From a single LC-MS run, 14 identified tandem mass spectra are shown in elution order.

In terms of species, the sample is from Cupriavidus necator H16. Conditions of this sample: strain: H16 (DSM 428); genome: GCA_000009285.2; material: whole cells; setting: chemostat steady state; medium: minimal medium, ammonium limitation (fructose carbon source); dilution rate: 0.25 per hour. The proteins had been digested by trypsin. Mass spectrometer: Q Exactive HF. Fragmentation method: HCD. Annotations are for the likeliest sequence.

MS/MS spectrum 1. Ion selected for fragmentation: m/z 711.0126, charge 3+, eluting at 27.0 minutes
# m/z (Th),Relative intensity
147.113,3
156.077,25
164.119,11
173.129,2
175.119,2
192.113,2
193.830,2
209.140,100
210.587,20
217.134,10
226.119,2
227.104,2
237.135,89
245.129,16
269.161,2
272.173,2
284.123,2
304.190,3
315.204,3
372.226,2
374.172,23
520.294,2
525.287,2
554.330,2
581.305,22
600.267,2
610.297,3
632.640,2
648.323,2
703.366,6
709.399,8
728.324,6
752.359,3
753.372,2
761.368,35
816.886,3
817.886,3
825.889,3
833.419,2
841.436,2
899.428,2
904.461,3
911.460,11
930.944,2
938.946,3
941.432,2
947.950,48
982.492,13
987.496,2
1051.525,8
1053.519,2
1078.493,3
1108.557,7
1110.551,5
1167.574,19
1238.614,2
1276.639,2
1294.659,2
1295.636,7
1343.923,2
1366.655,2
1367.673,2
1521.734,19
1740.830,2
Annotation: y1 +H at 156.077; y2 +I at 269.161; y6 at 581.305; y7 +K at 709.399; y9 +SD at 911.460; y10 +A at 982.492; y12 +GA at 1110.551; y13 +G at 1167.574; y14 +A at 1238.614; y15 +G at 1295.636; y15^2 at 648.323; y17 +PE at 1521.734; y17^2 at 761.368; y18^2 +E at 825.889; y19^2 +F at 899.428; y20^2 +P at 947.950; b2 +HV at 237.135; b5 +PFE at 610.297; b11 at 1078.493; y17-H2O^2 at 752.359; y18-H2O^2 at 816.886; y20-H2O^2 at 938.946; a2 at 209.140; int(PF-CO) at 217.134; int(EP) at 227.104; int(PF) at 245.129; int(PEG) at 284.123; int(PFE) at 374.172; int(PFEPE) at 600.267
Plausible peptides:
1. HVPFEPEGAGGAASDKPGGTIH - 99%
Explained intensity: 80%
Source protein: Uncharacterized protein (H16_B0106, Q0K512)
Residues: 103-124
Taxon: Cupriavidus necator
Measured neutral mass: 2130.016 Da
Further peaks fit a co-eluting peptide: RATVGANYAFGPAK, 2+, precursor 711.88. Ions: y1 at 147.113; y3 at 315.204; y4 at 372.226; b9 at 904.461; b10 at 1051.525; b11 at 1108.557; b13 at 1276.639

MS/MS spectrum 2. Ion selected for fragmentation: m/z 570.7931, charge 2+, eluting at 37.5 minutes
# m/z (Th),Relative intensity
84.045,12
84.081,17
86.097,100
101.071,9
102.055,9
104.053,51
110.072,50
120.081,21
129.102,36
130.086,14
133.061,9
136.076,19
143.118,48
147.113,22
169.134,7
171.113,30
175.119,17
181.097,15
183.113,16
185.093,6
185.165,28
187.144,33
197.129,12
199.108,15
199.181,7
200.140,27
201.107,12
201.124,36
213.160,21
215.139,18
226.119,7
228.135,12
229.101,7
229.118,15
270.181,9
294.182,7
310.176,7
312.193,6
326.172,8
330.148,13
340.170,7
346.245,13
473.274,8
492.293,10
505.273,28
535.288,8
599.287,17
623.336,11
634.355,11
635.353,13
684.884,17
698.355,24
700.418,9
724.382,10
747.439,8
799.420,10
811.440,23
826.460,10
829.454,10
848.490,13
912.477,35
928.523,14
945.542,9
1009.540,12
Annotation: y1 +K at 147.113; y2 +Y at 310.176; y5 +AM(ox)A at 599.287; y6 +V at 698.355; y7 +L at 811.440; y9 +PT at 1009.540; y9^2 at 505.273; b2 +MP at 229.101; b3 +T at 330.148; y1-H2O at 129.102; y1-NH3 at 130.086; y5-CH4SO at 535.288; y6-CH4SO at 634.355; y7-CH4SO at 747.439; y8-CH4SO at 848.490; y9-CH4SO at 945.542; y9-CH4SO^2 at 473.274; a2 at 201.107; int(PTL-H2O) at 294.182; int(PTL) at 312.193; immonium K-NH3 at 84.081; immonium L/I at 86.097; immonium M at 104.053; immonium Y at 136.076
Plausible peptides:
1. MPTLVAM(ox)AYK - 99%
Explained intensity: 41%
Source protein: Citrate synthase (cisY, Q0K8G2)
Residues: 173-182
Taxon: Cupriavidus necator
Measured neutral mass: 1139.572 Da

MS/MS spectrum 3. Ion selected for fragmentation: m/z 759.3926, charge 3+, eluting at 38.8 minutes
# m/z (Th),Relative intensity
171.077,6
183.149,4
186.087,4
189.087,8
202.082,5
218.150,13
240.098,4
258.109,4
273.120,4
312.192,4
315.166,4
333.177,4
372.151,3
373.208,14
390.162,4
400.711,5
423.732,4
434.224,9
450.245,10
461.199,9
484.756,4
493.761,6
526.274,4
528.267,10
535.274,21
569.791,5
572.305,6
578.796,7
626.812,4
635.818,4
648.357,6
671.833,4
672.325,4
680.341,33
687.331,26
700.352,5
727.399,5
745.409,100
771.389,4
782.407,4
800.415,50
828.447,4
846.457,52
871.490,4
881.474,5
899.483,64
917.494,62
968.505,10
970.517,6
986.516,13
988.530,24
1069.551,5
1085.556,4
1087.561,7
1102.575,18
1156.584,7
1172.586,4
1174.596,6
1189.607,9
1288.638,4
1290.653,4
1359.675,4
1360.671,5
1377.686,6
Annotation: y2 +AK at 218.150; y3 +D at 333.177; y4 +T at 434.224; y5 +T at 535.274; y6 +L at 648.357; y7 +P at 745.409; y7^2 at 373.208; y8 +T at 846.457; y8^2 at 423.732; y9 +A at 917.494; y10 +A at 988.530; y11 +N at 1102.575; y12 +S at 1189.607; y13 +T at 1290.653; y14 +S at 1377.686; b3 +KAD at 315.166; b6 +GSL at 572.305; b7 +D at 687.331; b8 +L at 800.415; b8^2 at 400.711; b9 +V at 899.483; b9^2 at 450.245; b10 +S at 986.516; b10^2 at 493.761; b11 +T at 1087.561; b12 +S at 1174.596; b13 +N at 1288.638; b14 +A at 1359.675; b14^2 at 680.341; y7-H2O at 727.399; y8-H2O at 828.447; y10-H2O at 970.517; y11-NH3 at 1085.556; y12-NH3 at 1172.586; y14-NH3 at 1360.671; b8-H2O at 782.407; b9-H2O at 881.474; b10-H2O at 968.505; b10-H2O^2 at 484.756; b11-H2O at 1069.551; b12-H2O at 1156.584; b12-H2O^2 at 578.796; b13-H2O^2 at 635.818; b14-NH3^2 at 671.833; a9 at 871.490; int(ST-H2O) at 171.077; int(NA) at 186.087; int(ST) at 189.087; int(SN) at 202.082; int(SNA) at 273.120; int(TPL) at 312.192; int(STSN) at 390.162; int(PLTTD) at 528.267
Plausible peptides:
1. KADGSLDLVSTSNAATPLTTDAK - 99%
Explained intensity: 93%
Source protein: Superoxide dismutase (sodA, Q0KE13)
Residues: 129-151
Taxon: Cupriavidus necator
Measured neutral mass: 2275.156 Da

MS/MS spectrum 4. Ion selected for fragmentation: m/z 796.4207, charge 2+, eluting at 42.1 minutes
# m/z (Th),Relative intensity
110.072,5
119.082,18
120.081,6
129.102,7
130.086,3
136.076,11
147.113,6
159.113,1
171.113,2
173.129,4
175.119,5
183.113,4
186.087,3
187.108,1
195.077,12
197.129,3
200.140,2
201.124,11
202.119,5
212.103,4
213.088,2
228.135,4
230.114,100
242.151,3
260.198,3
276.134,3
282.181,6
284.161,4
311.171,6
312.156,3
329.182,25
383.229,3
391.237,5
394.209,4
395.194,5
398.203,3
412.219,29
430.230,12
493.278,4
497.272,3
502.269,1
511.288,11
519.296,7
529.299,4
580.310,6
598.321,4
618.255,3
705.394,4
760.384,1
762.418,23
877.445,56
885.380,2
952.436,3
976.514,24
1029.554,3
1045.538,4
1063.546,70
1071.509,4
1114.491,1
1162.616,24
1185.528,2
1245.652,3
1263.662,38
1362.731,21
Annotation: y1 +K at 147.113; y10 at 1063.546; y11 +V at 1162.616; y12 +T at 1263.662; b3 +GGL at 228.135; b4 +T at 329.182; b5 +T at 430.230; b6 +V at 529.299; y1-H2O at 129.102; y1-NH3 at 130.086; y2-NH3 at 201.124; y10-H2O at 1045.538; y12-H2O at 1245.652; b4-H2O at 311.171; b5-H2O at 412.219; b6-H2O at 511.288; a3 at 200.140; int(ALG) at 242.151
Plausible peptides:
1. GGLTTVEEKALGAM(ox)AK - 90%
Explained intensity: 40%
Measured neutral mass: 1590.827 Da

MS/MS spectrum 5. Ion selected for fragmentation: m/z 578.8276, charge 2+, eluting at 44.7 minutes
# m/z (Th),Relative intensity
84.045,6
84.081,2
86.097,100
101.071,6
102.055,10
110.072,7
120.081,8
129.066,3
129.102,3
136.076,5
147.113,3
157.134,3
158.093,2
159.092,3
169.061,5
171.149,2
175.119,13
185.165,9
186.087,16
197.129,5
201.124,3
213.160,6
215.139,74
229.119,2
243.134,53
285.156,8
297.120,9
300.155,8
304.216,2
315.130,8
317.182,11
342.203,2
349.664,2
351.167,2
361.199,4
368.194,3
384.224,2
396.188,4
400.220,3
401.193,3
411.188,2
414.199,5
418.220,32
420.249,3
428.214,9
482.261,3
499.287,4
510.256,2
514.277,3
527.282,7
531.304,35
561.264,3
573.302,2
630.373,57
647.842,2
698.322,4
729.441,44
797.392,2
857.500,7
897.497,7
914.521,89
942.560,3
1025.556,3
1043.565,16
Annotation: y1 +R at 175.119; y2 +W at 361.199; y3 +G at 418.220; y4 +L at 531.304; y5 +V at 630.373; y6 +V at 729.441; y7 +Q at 857.500; y8 +G at 914.521; y9 +E at 1043.565; b2 +LE at 243.134; b3 +G at 300.155; b4 +Q at 428.214; b5 +V at 527.282; y1-NH3 at 158.093; y3-NH3 at 401.193; y4-NH3 at 514.277; y8-NH3 at 897.497; y9-H2O at 1025.556; b4-NH3 at 411.188; b5-NH3 at 510.256; a2 at 215.139; a4 at 400.220; a5 at 499.287; int(VL-CO) at 185.165; int(GQ) at 186.087; int(VL) at 213.160; int(GQV) at 285.156; int(EGQ-H2O) at 297.120; int(EGQ) at 315.130; int(GQVV) at 384.224; int(EGQV) at 414.199; immonium E-H2O at 84.045; immonium L/I at 86.097; immonium Q at 101.071; immonium E at 102.055; immonium W at 159.092
Plausible peptides:
1. LEGQVVLGWR - 99%
Explained intensity: 87%
Source protein: Glutamate synthase [NADPH] large chain (gltB1, Q0K672)
Residues: 141-150
Taxon: Cupriavidus necator
Measured neutral mass: 1155.641 Da

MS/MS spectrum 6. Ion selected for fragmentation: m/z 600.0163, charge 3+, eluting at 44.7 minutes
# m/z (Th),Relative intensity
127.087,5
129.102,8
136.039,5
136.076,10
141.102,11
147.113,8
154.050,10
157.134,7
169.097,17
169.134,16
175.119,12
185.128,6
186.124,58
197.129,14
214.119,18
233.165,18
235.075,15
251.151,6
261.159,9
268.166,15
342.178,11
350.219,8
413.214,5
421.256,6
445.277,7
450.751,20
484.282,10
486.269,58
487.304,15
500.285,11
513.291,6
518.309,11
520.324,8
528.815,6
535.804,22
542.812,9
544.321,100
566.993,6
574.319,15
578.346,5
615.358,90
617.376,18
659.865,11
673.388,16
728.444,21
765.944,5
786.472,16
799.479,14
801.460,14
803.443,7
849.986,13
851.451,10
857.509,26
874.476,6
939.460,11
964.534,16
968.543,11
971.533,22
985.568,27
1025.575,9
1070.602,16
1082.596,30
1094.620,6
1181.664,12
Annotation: y1 +R at 175.119; y5 at 487.304; y6 +G at 544.321; y7 +A at 615.358; y8 +L at 728.444; y9 +A at 799.479; y11 +PE at 1025.575; y11^2 at 513.291; y12 +G at 1082.596; y13 +V at 1181.664; y14^2 +H at 659.865; y16^2 +VI at 765.944; y17^2 +A at 801.460; y18^2 +P at 849.986; y18^3 at 566.993; b2 +VP at 197.129; b3 +A at 268.166; b6 +VIH at 617.376; b10^2 at 500.285; b11 +A at 1070.602; b11^2 at 535.804; a2 at 169.134; int(PA-CO) at 141.102; int(AL-CO) at 157.134; int(PA) at 169.097; int(AL) at 185.128; int(IH) at 251.151; int(VIH) at 350.219; int(AVIH) at 421.256; int(PAVIH) at 518.309
Plausible peptides:
1. VPAVIHVGPEALAGGALAR - 99%
Explained intensity: 52%
Source protein: Phosphogluconate dehydratase (edd1, Q0KCF2)
Residues: 523-541
Taxon: Cupriavidus necator
Measured neutral mass: 1797.027 Da
Further peaks fit a co-eluting peptide: NVQALVENLAK, 2+, precursor 599.84. Ions: y1 at 147.113; b2 at 214.119; b3 at 342.178; b4 at 413.214; y4 at 445.277; y5 at 574.319; y6 at 673.388; y7 at 786.472; y8 at 857.509; y9 at 985.568

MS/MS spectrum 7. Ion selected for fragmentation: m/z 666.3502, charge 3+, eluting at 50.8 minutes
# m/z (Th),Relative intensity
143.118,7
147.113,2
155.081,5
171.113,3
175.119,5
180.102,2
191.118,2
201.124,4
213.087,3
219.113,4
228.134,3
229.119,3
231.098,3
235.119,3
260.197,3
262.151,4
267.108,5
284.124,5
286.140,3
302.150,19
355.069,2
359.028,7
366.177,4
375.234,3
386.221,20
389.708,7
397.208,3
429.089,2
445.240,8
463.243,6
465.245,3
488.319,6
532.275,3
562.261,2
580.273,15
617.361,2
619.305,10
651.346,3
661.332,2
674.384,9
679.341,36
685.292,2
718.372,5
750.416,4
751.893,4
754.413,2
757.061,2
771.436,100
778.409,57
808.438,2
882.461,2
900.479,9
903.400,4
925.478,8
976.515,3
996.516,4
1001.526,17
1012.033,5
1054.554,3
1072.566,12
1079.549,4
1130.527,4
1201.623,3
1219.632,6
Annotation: y1 +R at 175.119; y2 +S at 262.151; y3 +I at 375.234; y4 +L at 488.319; y5 +E at 617.361; y6 +G at 674.384; y7 +P at 771.436; y7^2 at 386.221; y8 +E at 900.479; y9 +T at 1001.526; y10 +A at 1072.566; y11 +F at 1219.632; b2 +HE at 267.108; b3 +V at 366.177; b4 +V at 465.245; b5 +D at 580.273; b6 +V at 679.341; b7 +V at 778.409; b7^2 at 389.708; b8 +F at 925.478; b8^2 at 463.243; b9 +A at 996.516; y7-NH3 at 754.413; y8-H2O at 882.461; y10-H2O at 1054.554; y11-H2O at 1201.623; y12-NH3^2 at 651.346; b5-H2O at 562.261; b6-H2O at 661.332; b10-H2O at 1079.549; a7 at 750.416; int(PG) at 155.081; int(FA-CO) at 191.118; int(IS) at 201.124; int(TE-H2O) at 213.087; int(FA) at 219.113; int(EV) at 229.119; int(TE) at 231.098; int(EPG) at 284.124; int(PGEL) at 397.208
Plausible peptides:
1. HEVVDVVFATEPGELISR - 99%
Explained intensity: 79%
Source protein: PGDYG protein (H16_A0242, Q0KF27)
Residues: 21-38
Taxon: Cupriavidus necator
Measured neutral mass: 1996.029 Da

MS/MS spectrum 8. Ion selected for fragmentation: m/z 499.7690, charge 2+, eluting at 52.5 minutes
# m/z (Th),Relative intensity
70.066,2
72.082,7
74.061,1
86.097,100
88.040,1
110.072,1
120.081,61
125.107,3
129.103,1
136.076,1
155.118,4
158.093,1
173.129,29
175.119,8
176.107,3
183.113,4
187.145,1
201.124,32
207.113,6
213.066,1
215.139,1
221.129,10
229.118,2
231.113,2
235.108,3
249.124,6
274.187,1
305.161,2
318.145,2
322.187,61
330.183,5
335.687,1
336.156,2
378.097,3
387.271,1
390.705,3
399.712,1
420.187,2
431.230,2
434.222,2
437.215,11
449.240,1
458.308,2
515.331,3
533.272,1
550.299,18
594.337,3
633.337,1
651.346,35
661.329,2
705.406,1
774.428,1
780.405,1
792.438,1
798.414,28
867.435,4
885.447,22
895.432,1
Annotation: y1 +R at 175.119; y2 +F at 322.187; y3 +D at 437.215; y4 +I at 550.299; y5 +T at 651.346; y6 +F at 798.414; y6^2 at 399.712; y7 +S at 885.447; b2 +LS at 201.124; b4 +FT at 449.240; y1-NH3 at 158.093; y2-NH3 at 305.161; y3-NH3 at 420.187; y4-NH3 at 533.272; y5-H2O at 633.337; y6-H2O at 780.405; y6-H2O^2 at 390.705; y7-H2O at 867.435; y7-H2O^2 at 434.222; b2-H2O at 183.113; b3-H2O at 330.183; b4-H2O at 431.230; a2 at 173.129; int(TI-CO) at 187.145; int(SF-CO) at 207.113; int(TI) at 215.139; int(FT-CO) at 221.129; int(ID) at 229.118; int(FT-H2O) at 231.113; int(SF) at 235.108; int(FT) at 249.124; int(SFT-H2O) at 318.145; int(SFT) at 336.156; immonium T at 74.061; immonium L/I at 86.097; immonium D at 88.040; immonium F at 120.081
Plausible peptides:
1. LSFTIDFR - 99%
Explained intensity: 91%
Source protein: UDP-3-O-acyl-N-acetylglucosamine deacetylase (lpxC, Q0K6N1)
Residues: 154-161
Taxon: Cupriavidus necator
Measured neutral mass: 997.523 Da

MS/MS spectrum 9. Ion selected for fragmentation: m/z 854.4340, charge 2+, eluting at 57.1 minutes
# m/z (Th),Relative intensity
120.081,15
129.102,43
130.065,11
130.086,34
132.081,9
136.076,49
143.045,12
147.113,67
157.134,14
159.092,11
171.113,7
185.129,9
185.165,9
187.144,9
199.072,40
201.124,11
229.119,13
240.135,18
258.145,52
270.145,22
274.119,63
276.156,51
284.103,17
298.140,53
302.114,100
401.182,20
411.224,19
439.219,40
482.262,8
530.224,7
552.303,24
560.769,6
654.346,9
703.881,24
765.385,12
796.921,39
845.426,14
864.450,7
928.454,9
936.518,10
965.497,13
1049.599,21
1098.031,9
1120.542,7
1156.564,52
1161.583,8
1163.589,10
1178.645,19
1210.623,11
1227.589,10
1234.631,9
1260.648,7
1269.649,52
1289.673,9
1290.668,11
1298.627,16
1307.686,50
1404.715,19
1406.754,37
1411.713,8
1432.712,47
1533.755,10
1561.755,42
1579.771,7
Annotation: y1 +K at 147.113; y2 +E at 276.156; y3 +Y at 439.219; y4 +L at 552.303; y7 +RVE at 936.518; y8 +L at 1049.599; y9 +E at 1178.645; y10 +E at 1307.686; y10^2 at 654.346; y11 +V at 1406.754; y11^2 at 703.881; y12^2 +W at 796.921; b2 +DW at 302.114; b3 +V at 401.182; b4 +E at 530.224; b7 +ELR at 928.454; b9 +VE at 1156.564; b10 +L at 1269.649; b11 +Y at 1432.712; b12 +E at 1561.755; y1-H2O at 129.102; y1-NH3 at 130.086; y2-H2O at 258.145; y10-H2O at 1289.673; y10-NH3 at 1290.668; b2-H2O at 284.103; a2 at 274.119; a11 at 1404.715; a12 at 1533.755; precursor-H2O^2 at 845.426; int(VE-CO) at 201.124; int(VE) at 229.119; immonium Y at 136.076; immonium W at 159.092
Plausible peptides:
1. DWVEELRVELYEK - 99%
Explained intensity: 73%
Source protein: Fumarate hydratase class I (fumA, Q0K8Q6)
Residues: 225-237
Taxon: Cupriavidus necator
Measured neutral mass: 1706.853 Da

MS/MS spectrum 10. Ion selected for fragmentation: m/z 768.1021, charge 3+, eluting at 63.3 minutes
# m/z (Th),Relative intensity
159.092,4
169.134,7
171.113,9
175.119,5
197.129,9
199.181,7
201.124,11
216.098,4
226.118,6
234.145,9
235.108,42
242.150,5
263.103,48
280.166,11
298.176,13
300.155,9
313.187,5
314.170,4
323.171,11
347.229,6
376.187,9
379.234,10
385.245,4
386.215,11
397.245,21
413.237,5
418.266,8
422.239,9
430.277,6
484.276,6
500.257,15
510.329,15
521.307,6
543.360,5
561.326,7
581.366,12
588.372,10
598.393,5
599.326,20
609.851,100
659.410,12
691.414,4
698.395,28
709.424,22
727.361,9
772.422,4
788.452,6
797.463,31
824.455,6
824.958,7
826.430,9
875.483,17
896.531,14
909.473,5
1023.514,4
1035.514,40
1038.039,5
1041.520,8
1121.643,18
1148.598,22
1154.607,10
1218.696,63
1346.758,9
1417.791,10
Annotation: y1 +R at 175.119; y3 +PN at 386.215; y4 +N at 500.257; y5 +V at 599.326; y6 +V at 698.395; y7 +V at 797.463; y8 +V at 896.531; y10 +PQ at 1121.643; y10^2 at 561.326; y11 +P at 1218.696; y11^2 at 609.851; y12 +Q at 1346.758; y13 +A at 1417.791; b2 +DF at 263.103; b3 +I at 376.187; b7 at 772.422; a2 at 235.108; int(PV-CO) at 169.134; int(PV) at 197.129; int(VT) at 201.124; int(QP) at 226.118; int(PVT-H2O) at 280.166; int(PVT) at 298.176; int(IAQ) at 313.187; int(QPP) at 323.171; int(TVIA) at 385.245; int(PVTV) at 397.245; int(PPQV) at 422.239; int(PVTVI) at 510.329; int(PPQVV) at 521.307; int(PVTVIA) at 581.366
Plausible peptides:
1. DFIPVTVIAQPPQVVVVNPNR - 99%
Explained intensity: 66%
Source protein: Probable extra-cytoplasmic solute receptor (H16_A2980, Q0K7G5)
Residues: 127-147
Taxon: Cupriavidus necator
Measured neutral mass: 2301.284 Da
Further peaks fit a co-eluting peptide: VAELAGDAVTNIIC(cam)SEAGLALSK, 3+, precursor 768.07. Ions: b2 at 171.113; y2 at 234.145; b3 at 300.155; y3 at 347.229; b4 at 413.237; y4 at 418.266; b5 at 484.276; y6 at 588.372; y7 at 659.410; b8 at 727.361; y8 at 788.452; b9 at 826.430; y9 at 875.483; y10 at 1035.514; b11 at 1041.520; y11 at 1148.598; b12 at 1154.607

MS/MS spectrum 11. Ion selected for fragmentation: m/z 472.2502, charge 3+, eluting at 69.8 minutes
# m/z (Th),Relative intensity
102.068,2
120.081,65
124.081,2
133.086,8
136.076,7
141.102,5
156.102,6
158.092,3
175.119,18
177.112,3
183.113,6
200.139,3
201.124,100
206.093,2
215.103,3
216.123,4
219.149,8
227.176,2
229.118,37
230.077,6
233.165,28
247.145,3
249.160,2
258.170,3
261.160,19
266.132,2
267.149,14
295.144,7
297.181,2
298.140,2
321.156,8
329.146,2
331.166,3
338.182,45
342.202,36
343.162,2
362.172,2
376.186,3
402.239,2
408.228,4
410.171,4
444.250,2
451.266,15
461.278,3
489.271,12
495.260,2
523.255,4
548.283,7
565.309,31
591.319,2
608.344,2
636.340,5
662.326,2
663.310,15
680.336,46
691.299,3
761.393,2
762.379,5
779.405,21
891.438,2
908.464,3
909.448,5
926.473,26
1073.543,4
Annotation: y1 +R at 175.119; y2 +Y at 338.182; y3 +I at 451.266; y4 +N at 565.309; y5 +D at 680.336; y6 +V at 779.405; y7 +F at 926.473; y8 +F at 1073.543; b2 +DI at 229.118; b3 +L at 342.202; b4 +F at 489.271; b5 +F at 636.340; y1-NH3 at 158.092; y2-NH3 at 321.156; y4-NH3 at 548.283; y5-H2O at 662.326; y5-NH3 at 663.310; y6-H2O at 761.393; y6-NH3 at 762.379; y7-H2O at 908.464; y7-NH3 at 909.448; a2 at 201.124; a4 at 461.278; a5 at 608.344; int(VD) at 215.103; int(FV-CO) at 219.149; int(IL) at 227.176; int(DN) at 230.077; int(LF-CO) at 233.165; int(FV) at 247.145; int(LF) at 261.160; int(FF-CO) at 267.149; int(FF) at 295.144; int(VDN) at 329.146; int(DNI) at 343.162; int(FVD) at 362.172; int(LFF) at 408.228; immonium F at 120.081; immonium Y at 136.076
Plausible peptides:
1. DILFFVDNIYR - 99%
Explained intensity: 89%
Source protein: ATP synthase subunit beta (atpD, Q0K5M7)
Residues: 243-253
Taxon: Cupriavidus necator
Measured neutral mass: 1413.729 Da

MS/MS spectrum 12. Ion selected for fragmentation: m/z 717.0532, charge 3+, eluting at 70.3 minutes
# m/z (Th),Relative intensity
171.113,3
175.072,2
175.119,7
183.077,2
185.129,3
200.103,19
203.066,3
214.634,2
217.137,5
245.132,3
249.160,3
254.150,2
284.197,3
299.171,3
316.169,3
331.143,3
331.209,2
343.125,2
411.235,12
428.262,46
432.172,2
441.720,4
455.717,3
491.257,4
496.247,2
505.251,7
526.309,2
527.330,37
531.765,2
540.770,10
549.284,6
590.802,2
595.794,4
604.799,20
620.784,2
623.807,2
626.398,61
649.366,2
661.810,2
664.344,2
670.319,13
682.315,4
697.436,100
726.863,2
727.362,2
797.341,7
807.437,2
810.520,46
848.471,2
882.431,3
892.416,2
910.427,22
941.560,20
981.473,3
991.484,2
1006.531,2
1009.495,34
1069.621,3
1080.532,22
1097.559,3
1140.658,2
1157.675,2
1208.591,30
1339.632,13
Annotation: y1 +R at 175.119; y3 +GV at 331.209; y4 +P at 428.262; y4^2 at 214.634; y5 +V at 527.330; y6 +V at 626.398; y7 +A at 697.436; y8 +L at 810.520; y9 +M at 941.560; y10 +Q at 1069.621; y11 +A at 1140.658; b2 +SD at 203.066; b5 +SAA at 432.172; b7 +LH at 682.315; b8 +D at 797.341; b9 +L at 910.427; b9^2 at 455.717; b10 +V at 1009.495; b10^2 at 505.251; b11 +A at 1080.532; b11^2 at 540.770; b12 +Q at 1208.591; b12^2 at 604.799; b13 +M at 1339.632; b13^2 at 670.319; b14^2 +L at 726.863; y4-NH3 at 411.235; b4-H2O at 343.125; b9-H2O at 892.416; b10-H2O at 991.484; b10-H2O^2 at 496.247; b11-H2O^2 at 531.765; b12-H2O^2 at 595.794; b13-NH3^2 at 661.810; a2 at 175.072; a9 at 882.431; int(VA) at 171.113; int(AL) at 185.129; int(AQ) at 200.103; int(ML-CO) at 217.137; int(ML) at 245.132; int(VPG) at 254.150; int(LVA) at 284.197; int(VAQ) at 299.171; int(MLA) at 316.169; int(AQM) at 331.143; b14^2 isotope at 727.362
Plausible peptides:
1. SDSAALHDLVAQMLAVVPGVR - 99%
Explained intensity: 93%
Source protein: Carbamoyl dehydratase HypE (hypE, P31905)
Residues: 210-230
Taxon: Cupriavidus necator
Measured neutral mass: 2148.138 Da

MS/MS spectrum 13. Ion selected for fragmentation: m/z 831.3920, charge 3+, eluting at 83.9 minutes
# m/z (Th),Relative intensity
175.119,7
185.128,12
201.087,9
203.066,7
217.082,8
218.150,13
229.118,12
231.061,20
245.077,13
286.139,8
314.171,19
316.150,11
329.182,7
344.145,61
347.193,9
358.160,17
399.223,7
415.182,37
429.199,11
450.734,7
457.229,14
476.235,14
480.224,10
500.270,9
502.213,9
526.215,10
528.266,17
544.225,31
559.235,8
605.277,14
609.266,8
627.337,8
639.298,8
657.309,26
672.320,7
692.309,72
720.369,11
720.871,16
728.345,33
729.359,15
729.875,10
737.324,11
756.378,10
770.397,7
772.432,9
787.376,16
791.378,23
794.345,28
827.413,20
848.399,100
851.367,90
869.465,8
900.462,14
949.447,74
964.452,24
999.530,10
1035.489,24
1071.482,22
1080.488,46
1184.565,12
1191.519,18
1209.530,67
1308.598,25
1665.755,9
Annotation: y2 +AK at 218.150; y3 +E at 347.193; y4 +E at 476.235; y5 +E at 605.277; y6 +S at 692.309; y7 +V at 791.378; y8 +G at 848.399; y9 +T at 949.447; y10 +M at 1080.488; y11 +E at 1209.530; y12 +V at 1308.598; y15 +DEL at 1665.755; b2 +DD at 231.061; b3 +L at 344.145; b4 +A at 415.182; b5 +E at 544.225; b6 +L at 657.309; b7 +A at 728.345; b8 +V at 827.413; b10 +DE at 1071.482; b11 +L at 1184.565; y3-H2O at 329.182; y11-H2O at 1191.519; b5-H2O at 526.215; b6-H2O at 639.298; a2 at 203.066; a3 at 316.150; int(LA) at 185.128; int(AE) at 201.087; int(SE) at 217.082; int(DL) at 229.118; int(DE) at 245.077; int(AVD) at 286.139; int(LAE) at 314.171; int(DEL) at 358.160; int(LAVD) at 399.223; int(DLAE) at 429.199; int(VDEL) at 457.229
Plausible peptides:
1. DDLAELAVDELVEMTGVSEEEAK - 99%
Explained intensity: 70%
Source protein: Transcription termination/antitermination protein NusA (nusA, Q0K9B8)
Residues: 457-479
Taxon: Cupriavidus necator
Measured neutral mass: 2491.154 Da
Further peaks fit a co-eluting peptide: LC(cam)GSGLQAIVSAAQTILLGDTDVAIGGGAESMSR, 4+, precursor 830.42. Ions: y1 at 175.119; y4 at 480.224; y5 at 609.266; y7 at 737.324; b8 at 787.376; y8 at 794.345; y9 at 851.367; b9 at 900.462; y10 at 964.452; b10 at 999.530; y11 at 1035.489

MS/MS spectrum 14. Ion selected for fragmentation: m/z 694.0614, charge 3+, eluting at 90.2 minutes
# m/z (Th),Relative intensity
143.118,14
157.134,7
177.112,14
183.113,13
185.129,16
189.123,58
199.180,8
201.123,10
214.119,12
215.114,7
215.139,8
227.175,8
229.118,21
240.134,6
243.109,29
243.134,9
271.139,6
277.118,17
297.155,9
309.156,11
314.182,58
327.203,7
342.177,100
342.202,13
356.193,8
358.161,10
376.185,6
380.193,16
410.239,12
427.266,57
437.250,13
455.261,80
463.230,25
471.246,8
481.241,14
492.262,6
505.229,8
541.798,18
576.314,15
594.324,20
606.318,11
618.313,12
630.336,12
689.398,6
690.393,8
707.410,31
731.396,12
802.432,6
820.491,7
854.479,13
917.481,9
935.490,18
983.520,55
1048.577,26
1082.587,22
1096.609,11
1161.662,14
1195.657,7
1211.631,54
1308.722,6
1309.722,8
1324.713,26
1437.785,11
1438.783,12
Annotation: y2 +AV at 189.123; b4 at 243.109; b5 +V at 342.177; b6 +I at 455.261; b11 at 935.490; b12 +L at 1048.577; b13 +L at 1161.662; b14 +F at 1308.722; b15 +E at 1437.785; b6-H2O at 437.250; b11-H2O at 917.481; a4 at 215.114; a5 at 314.182; a6 at 427.266; int(GGV) at 214.119; int(PPN) at 309.156; int(GGVI) at 327.203; int(VEL) at 342.202; int(EVE) at 358.161; int(FEV) at 376.185; int(PPNA) at 380.193; int(EVEL) at 471.246; int(PPNAT) at 481.241; int(FEVE) at 505.229; int(PPNATL) at 594.324; b14 isotope at 1309.722; b15 isotope at 1438.783
Plausible peptides:
1. GAGGVIPPNATLLFEVELLAV - 90%
Explained intensity: 54%
Source protein: Peptidyl-prolyl cis-trans isomerase (H16_A2790, Q0K802)
Residues: 95-115
Taxon: Cupriavidus necator
Measured neutral mass: 2079.162 Da